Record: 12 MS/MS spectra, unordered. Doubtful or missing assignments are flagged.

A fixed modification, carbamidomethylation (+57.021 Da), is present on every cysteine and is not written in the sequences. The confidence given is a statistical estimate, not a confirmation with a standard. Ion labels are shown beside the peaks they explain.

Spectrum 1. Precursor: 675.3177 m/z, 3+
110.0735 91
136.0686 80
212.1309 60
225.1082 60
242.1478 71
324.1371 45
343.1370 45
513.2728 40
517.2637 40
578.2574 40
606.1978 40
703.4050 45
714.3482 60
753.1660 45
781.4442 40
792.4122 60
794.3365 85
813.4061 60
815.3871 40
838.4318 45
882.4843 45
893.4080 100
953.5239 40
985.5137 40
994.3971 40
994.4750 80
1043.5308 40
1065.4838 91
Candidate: no confident match

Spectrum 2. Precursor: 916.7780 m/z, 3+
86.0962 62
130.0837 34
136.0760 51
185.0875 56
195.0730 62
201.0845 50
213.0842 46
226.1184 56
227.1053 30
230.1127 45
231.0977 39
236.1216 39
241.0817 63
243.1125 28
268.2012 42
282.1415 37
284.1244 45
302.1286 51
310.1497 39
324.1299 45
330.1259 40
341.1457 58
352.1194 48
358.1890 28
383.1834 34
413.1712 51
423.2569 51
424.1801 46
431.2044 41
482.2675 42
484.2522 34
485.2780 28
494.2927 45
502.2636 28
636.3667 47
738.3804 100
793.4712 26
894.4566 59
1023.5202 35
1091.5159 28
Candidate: no confident match

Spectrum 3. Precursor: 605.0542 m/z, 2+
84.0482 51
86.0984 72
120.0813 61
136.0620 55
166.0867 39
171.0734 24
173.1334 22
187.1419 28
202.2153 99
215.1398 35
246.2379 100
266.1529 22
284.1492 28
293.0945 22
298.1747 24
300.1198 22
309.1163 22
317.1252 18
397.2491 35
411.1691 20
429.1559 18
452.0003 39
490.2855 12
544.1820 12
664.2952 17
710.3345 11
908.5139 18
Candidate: no confident match

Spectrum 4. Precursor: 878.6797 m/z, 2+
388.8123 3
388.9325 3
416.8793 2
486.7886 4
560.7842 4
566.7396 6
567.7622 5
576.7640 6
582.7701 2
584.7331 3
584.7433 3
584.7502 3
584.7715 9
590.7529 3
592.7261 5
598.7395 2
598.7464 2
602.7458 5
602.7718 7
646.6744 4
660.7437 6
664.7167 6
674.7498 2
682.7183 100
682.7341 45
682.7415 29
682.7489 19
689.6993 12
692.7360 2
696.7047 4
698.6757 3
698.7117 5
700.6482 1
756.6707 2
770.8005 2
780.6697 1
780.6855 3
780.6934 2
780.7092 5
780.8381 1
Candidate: no peptide assigned

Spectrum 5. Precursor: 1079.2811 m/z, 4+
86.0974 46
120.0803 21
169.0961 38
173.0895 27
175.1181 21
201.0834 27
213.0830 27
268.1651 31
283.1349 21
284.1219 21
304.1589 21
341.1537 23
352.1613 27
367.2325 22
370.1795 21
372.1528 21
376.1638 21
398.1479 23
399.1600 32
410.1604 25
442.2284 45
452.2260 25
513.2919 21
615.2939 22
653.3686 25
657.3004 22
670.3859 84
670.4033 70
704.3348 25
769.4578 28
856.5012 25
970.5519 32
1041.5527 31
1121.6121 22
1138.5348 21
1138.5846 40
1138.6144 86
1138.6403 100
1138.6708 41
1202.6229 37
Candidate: none found

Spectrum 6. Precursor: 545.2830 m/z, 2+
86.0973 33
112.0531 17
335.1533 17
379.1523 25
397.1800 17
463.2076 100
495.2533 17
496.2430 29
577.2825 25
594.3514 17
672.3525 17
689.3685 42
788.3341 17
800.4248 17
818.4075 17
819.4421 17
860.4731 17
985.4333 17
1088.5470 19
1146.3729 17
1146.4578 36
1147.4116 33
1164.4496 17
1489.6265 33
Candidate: no peptide assigned

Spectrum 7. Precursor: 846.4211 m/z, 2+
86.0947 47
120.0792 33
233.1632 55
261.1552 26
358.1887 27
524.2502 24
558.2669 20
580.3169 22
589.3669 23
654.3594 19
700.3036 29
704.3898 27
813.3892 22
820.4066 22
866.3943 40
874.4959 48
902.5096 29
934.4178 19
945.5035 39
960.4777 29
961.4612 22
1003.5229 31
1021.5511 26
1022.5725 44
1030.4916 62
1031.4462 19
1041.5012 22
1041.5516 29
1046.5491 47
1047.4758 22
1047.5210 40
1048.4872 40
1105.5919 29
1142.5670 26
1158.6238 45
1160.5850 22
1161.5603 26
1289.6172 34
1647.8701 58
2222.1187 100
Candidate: not identified

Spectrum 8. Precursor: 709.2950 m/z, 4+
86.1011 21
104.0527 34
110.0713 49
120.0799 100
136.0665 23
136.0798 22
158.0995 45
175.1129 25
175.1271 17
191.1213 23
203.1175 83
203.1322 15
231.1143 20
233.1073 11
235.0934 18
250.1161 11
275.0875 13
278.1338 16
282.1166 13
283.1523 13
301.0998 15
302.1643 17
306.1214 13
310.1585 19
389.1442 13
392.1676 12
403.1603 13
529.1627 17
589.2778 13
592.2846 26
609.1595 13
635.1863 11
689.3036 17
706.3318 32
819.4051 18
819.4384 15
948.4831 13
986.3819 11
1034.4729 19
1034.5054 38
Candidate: unknown

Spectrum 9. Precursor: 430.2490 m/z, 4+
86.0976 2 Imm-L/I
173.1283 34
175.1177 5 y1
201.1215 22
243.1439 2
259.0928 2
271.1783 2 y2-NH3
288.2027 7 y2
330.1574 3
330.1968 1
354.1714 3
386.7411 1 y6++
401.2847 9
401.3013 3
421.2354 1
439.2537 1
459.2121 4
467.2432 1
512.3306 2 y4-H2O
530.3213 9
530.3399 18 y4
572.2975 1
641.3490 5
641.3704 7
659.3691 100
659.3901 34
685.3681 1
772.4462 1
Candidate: EILNLPEHELNKLR
Reliability: 0.30
Lower-ranked matches: S(ph)VAELVIGELLLLLR 0.15; none of these 0.55

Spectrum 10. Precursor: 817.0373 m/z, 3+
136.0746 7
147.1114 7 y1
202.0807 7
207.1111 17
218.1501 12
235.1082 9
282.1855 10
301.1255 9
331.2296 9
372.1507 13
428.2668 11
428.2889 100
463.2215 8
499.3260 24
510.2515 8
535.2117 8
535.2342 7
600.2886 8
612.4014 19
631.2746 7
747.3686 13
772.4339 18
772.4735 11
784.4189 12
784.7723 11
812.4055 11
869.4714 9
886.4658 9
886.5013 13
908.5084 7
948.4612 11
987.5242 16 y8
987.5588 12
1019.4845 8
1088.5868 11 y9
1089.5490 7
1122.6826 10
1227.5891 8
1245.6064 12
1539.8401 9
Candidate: NLNVM(ox)MFS(ph)DNVTLEDEIQLK
Reliability: 0.20
Lower-ranked matches: NLNVMM(ox)FS(ph)DNVTLEDEIQLK 0.10; none of these 0.70

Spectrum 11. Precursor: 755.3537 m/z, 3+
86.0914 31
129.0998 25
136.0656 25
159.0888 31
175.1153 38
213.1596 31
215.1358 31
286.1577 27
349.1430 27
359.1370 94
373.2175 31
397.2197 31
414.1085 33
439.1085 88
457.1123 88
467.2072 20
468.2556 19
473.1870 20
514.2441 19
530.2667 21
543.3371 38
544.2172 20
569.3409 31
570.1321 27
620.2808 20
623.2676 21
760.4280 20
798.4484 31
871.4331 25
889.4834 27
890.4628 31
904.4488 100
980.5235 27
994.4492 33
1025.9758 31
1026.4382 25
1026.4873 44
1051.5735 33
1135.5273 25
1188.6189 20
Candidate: no confident match

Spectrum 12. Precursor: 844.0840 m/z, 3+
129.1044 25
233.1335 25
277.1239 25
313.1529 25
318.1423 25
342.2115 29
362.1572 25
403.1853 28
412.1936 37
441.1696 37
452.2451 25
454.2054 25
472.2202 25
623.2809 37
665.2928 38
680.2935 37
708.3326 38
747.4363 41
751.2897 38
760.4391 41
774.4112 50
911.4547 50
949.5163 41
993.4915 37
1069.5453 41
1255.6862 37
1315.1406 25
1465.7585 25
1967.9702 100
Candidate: unassigned

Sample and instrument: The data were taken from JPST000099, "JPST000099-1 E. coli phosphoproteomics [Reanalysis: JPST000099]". This one is from Escherichia coli. Proteins were proteolysed with trypsin. MS used: TripleTOF 5600.